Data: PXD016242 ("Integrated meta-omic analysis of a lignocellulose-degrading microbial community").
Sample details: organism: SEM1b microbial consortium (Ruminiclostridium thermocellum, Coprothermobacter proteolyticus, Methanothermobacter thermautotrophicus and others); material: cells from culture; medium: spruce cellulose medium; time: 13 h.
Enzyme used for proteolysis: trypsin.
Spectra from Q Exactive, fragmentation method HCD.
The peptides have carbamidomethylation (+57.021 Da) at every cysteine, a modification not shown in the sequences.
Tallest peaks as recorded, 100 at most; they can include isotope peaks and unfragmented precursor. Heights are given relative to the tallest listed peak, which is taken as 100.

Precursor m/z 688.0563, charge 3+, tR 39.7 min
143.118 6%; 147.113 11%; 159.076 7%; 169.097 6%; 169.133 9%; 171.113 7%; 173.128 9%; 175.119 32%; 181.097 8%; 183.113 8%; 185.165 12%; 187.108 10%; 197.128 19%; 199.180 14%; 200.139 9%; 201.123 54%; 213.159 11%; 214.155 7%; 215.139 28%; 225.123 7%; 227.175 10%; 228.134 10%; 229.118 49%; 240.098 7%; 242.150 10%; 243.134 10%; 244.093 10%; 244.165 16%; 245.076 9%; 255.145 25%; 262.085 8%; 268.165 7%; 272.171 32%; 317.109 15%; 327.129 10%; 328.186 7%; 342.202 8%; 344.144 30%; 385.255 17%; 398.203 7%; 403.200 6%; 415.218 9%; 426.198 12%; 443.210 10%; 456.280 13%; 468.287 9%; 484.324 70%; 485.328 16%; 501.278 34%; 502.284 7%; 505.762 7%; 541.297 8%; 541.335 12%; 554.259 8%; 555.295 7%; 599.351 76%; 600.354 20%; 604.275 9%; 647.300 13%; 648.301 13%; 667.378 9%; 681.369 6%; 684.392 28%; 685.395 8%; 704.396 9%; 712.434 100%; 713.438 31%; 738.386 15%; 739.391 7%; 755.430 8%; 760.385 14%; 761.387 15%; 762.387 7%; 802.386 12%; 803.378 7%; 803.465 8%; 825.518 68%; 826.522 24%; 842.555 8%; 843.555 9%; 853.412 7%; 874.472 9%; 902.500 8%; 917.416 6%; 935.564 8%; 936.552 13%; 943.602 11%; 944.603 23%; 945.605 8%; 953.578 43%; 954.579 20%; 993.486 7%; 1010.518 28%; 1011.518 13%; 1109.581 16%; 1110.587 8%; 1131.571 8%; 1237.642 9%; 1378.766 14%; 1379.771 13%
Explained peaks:
ion	m/z
y1 +R	175.12
y2 +P	272.17
y3 +I	385.26
y4 +V	484.32
y5 +D	599.35
y6 +I	712.43
y7 +I	825.52
y8 +Q	953.58
y12	1378.77
b2 +VE	229.12
b3 +D	344.14
b4 +V	443.21
b6 +KL	684.39
b9 +PDN	1010.52
b9^2	505.76
b10 +V	1109.58
b10^2	555.30
b11 +Q	1237.64
y2-NH3	255.15
y8-H2O	935.56
y8-NH3	936.55
y8-H2O^2	468.29
y12-NH3^2	681.37
b9-NH3	993.49
a2	201.12
a4	415.22
int VI-CO	185.17
int II-CO	199.18
int VQ-CO	200.14
int VI	213.16
int QI-CO	214.16
int II	227.18
int VQ	228.13
int QI	242.15
int ED	245.08
int PDN	327.13
int IDV	328.19
int IID	342.20
int PDNV	426.20
int DVKL	456.28
int PDNVQ	554.26
y4 M+1	485.33
y5 M+1	600.35
b6 M+1	685.40
y6 M+1	713.44
y7 M+1	826.52
y8 M+1	954.58
b9 M+1	1011.52
b10 M+1	1110.59
y12 M+1	1379.77
Possible identities:
#1 VEDVKLPDNVQIIDVIPR | high
PTMs: none
Elemental formula: C92H156N24O29
Share of listed intensity explained: 67%
Backbone bonds with an ion: 13 of 17
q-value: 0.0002
Protein: Cell division protein FtsA (ftsA, A3DCK3)
Residues: 113-130